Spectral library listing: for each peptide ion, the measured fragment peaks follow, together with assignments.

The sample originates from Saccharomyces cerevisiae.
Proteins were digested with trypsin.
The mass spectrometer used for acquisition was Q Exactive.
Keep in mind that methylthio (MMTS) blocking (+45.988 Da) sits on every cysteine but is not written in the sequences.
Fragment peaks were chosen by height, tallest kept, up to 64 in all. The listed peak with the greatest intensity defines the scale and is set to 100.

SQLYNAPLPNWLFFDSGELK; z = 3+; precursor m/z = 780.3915
BEGIN PEAKS
  Mz 175.119 Int 7
  Mz 183.149 Int 33 [int. PL-CO]
  Mz 184.108 Int 4 [int. PN-CO]
  Mz 185.164 Int 18
  Mz 187.072 Int 4 [int. GE]
  Mz 211.143 Int 17 [int. PL]
  Mz 212.102 Int 41 [int. PN]
  Mz 213.158 Int 13
  Mz 216.097 Int 48 [b2+]
  Mz 217.081 Int 6
  Mz 233.163 Int 5
  Mz 239.080 Int 4
  Mz 260.195 Int 15 [y2+]
  Mz 274.101 Int 4 [int. SGE]
  Mz 278.112 Int 7 [int. YN]
  Mz 298.138 Int 4
  Mz 316.149 Int 50 [y6-NH3++]
  Mz 329.180 Int 21 [b3+]
  Mz 370.188 Int 6
  Mz 371.228 Int 4 [y3-H2O+]
  Mz 388.188 Int 4
  Mz 398.181 Int 26 [int. PNW]
  Mz 421.732 Int 4
  Mz 422.237 Int 7 [int. PLPN]
  Mz 429.234 Int 23 [y4-NH3+]
  Mz 460.266 Int 14
  Mz 466.242 Int 6
  Mz 483.275 Int 4
  Mz 494.241 Int 5
  Mz 511.264 Int 5 [int. LPNW]
  Mz 528.298 Int 8
  Mz 533.293 Int 26 [y5+]
  Mz 536.197 Int 4
  Mz 571.388 Int 5
  Mz 575.290 Int 5
  Mz 589.258 Int 8 [b5-NH3+]
  Mz 608.315 Int 5 [int. PLPNW]
  Mz 648.319 Int 22 [y6+]
  Mz 659.312 Int 6 [b6-H2O+]
  Mz 660.302 Int 8 [b6-NH3+]
  Mz 677.326 Int 29 [b6+]
  Mz 726.861 Int 8 [y12++]
  Mz 745.389 Int 6
  Mz 795.386 Int 48 [y7+]
  Mz 842.453 Int 67
  Mz 856.560 Int 8
  Mz 870.444 Int 4 [b8-NH3+]
  Mz 883.448 Int 4
  Mz 887.457 Int 7 [b8+]
  Mz 942.453 Int 100 [y8+]
  Mz 955.632 Int 5
  Mz 960.534 Int 4
  Mz 969.397 Int 6
  Mz 1055.536 Int 38 [y9+]
  Mz 1098.567 Int 5 [b10+]
  Mz 1117.570 Int 7 [y19-H2O++]
  Mz 1232.619 Int 6
  Mz 1241.623 Int 20 [y10+]
  Mz 1355.670 Int 6 [y11+]
  Mz 1452.711 Int 13 [y12+]
  Mz 1600.702 Int 5
  Mz 1601.701 Int 8
END PEAKS
ID confidence: near certain, 99%

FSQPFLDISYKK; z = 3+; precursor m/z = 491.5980
BEGIN PEAKS
  Mz 103.054 Int 5
  Mz 105.066 Int 6
  Mz 110.071 Int 2
  Mz 120.081 Int 100 [imm(F)]
  Mz 129.102 Int 42 [y1-H2O+]
  Mz 130.086 Int 7 [y1-NH3+]
  Mz 136.075 Int 18 [imm(Y)]
  Mz 147.112 Int 16 [y1+]
  Mz 158.965 Int 1
  Mz 159.091 Int 2
  Mz 162.091 Int 3
  Mz 173.127 Int 1 [int. IS-CO]
  Mz 175.118 Int 3
  Mz 187.143 Int 2
  Mz 199.180 Int 12
  Mz 201.122 Int 5 [int. IS]
  Mz 207.111 Int 10 [a2+]
  Mz 209.092 Int 2
  Mz 215.138 Int 2
  Mz 216.098 Int 8 [int. SQ]
  Mz 217.133 Int 13 [int. PF-CO]
  Mz 226.119 Int 10 [int. QP]
  Mz 227.176 Int 2
  Mz 231.114 Int 2
  Mz 232.141 Int 2
  Mz 233.164 Int 20 [int. FL-CO]
  Mz 235.106 Int 3 [b2+]
  Mz 244.127 Int 3
  Mz 244.165 Int 15
  Mz 245.129 Int 9 [int. PF]
  Mz 254.148 Int 5 [y4-H2O++]
  Mz 261.156 Int 25 [int. FL]
  Mz 275.207 Int 6 [y2+]
  Mz 292.164 Int 3 [int. YK]
  Mz 298.137 Int 2
  Mz 311.170 Int 2
  Mz 345.153 Int 6 [b3-H2O+]
  Mz 362.201 Int 5
  Mz 363.165 Int 2 [b3+]
  Mz 438.272 Int 2 [y3+]
  Mz 455.221 Int 9
  Mz 460.219 Int 2 [b4+]
  Mz 472.249 Int 2
  Mz 473.235 Int 56 [int. PFLD]
  Mz 476.203 Int 2
  Mz 525.303 Int 15 [y4+]
  Mz 540.298 Int 2
  Mz 555.812 Int 9 [y9++]
  Mz 558.320 Int 2
  Mz 562.230 Int 3
  Mz 607.287 Int 7 [b5+]
  Mz 638.383 Int 8 [y5+]
  Mz 675.313 Int 11
  Mz 717.352 Int 3
  Mz 720.366 Int 9 [b6+]
  Mz 753.411 Int 12 [y6+]
  Mz 866.498 Int 12 [y7+]
  Mz 1013.556 Int 8 [y8+]
  Mz 1027.516 Int 2
  Mz 1110.608 Int 10 [y9+]
END PEAKS
ID confidence: near certain, 99%

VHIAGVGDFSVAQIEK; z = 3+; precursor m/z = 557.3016
BEGIN PEAKS
  Mz 120.081 Int 100 [imm(F)]
  Mz 129.102 Int 28 [y1-H2O+]
  Mz 147.112 Int 10 [y1+]
  Mz 159.091 Int 10
  Mz 159.112 Int 11
  Mz 169.097 Int 6
  Mz 171.112 Int 5 [int. VA]
  Mz 175.118 Int 9
  Mz 187.143 Int 6
  Mz 200.102 Int 8 [int. AQ]
  Mz 215.138 Int 6
  Mz 235.107 Int 5 [int. FS]
  Mz 237.133 Int 27 [b2+]
  Mz 258.144 Int 6 [y2-H2O+]
  Mz 276.154 Int 9 [y2+]
  Mz 310.212 Int 6
  Mz 350.217 Int 11 [b3+]
  Mz 389.236 Int 10 [y3+]
  Mz 421.253 Int 8 [b4+]
  Mz 478.274 Int 9 [b5+]
  Mz 577.343 Int 23 [b6+]
  Mz 587.943 Int 6
  Mz 588.334 Int 58 [y5+]
  Mz 687.403 Int 32 [y6+]
  Mz 749.391 Int 42 [b8+]
  Mz 774.437 Int 34 [y7+]
  Mz 792.377 Int 6
  Mz 965.482 Int 6 [b10-H2O+]
END PEAKS
ID confidence: near certain, 99%

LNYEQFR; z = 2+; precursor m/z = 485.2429
BEGIN PEAKS
  Mz 70.066 Int 9
  Mz 72.081 Int 12
  Mz 74.060 Int 3
  Mz 84.045 Int 5 [imm(E-H2O)]
  Mz 84.081 Int 6
  Mz 86.048 Int 3
  Mz 86.097 Int 100 [imm(L/I)]
  Mz 87.055 Int 2 [imm(N)]
  Mz 88.040 Int 3
  Mz 97.486 Int 3
  Mz 101.071 Int 6 [imm(Q)]
  Mz 102.055 Int 4 [imm(E)]
  Mz 110.071 Int 4
  Mz 112.087 Int 1 [imm(R-NH3)]
  Mz 114.042 Int 4
  Mz 120.081 Int 8 [imm(F)]
  Mz 129.102 Int 10
  Mz 130.065 Int 1
  Mz 136.075 Int 14 [imm(Y)]
  Mz 141.101 Int 2
  Mz 147.112 Int 3
  Mz 157.133 Int 3
  Mz 158.092 Int 4 [y1-NH3+]
  Mz 170.059 Int 2
  Mz 171.149 Int 3
  Mz 175.118 Int 14 [y1+]
  Mz 183.112 Int 15
  Mz 185.127 Int 3
  Mz 199.180 Int 2
  Mz 200.139 Int 6 [a2+]
  Mz 201.123 Int 2
  Mz 211.107 Int 10 [b2-NH3+]
  Mz 228.133 Int 17 [b2+]
  Mz 250.118 Int 3
  Mz 265.117 Int 3 [int. YE-CO]
  Mz 286.149 Int 3
  Mz 293.112 Int 1 [int. YE]
  Mz 305.161 Int 3 [y2-NH3+]
  Mz 322.187 Int 7 [y2+]
  Mz 346.174 Int 5
  Mz 348.190 Int 1
  Mz 415.210 Int 1
  Mz 421.170 Int 1 [int. YEQ]
  Mz 432.234 Int 1 [y3-H2O+]
  Mz 433.217 Int 3 [y3-NH3+]
  Mz 439.217 Int 1
  Mz 450.244 Int 20 [y3+]
  Mz 475.216 Int 2
  Mz 510.252 Int 2
  Mz 561.273 Int 1 [y4-H2O+]
  Mz 579.286 Int 19 [y4+]
  Mz 725.316 Int 1 [y5-NH3+]
  Mz 742.349 Int 40 [y5+]
  Mz 752.330 Int 2
  Mz 822.333 Int 2
  Mz 839.366 Int 10 [y6-NH3+]
  Mz 856.393 Int 18 [y6+]
END PEAKS
ID confidence: near certain, 99%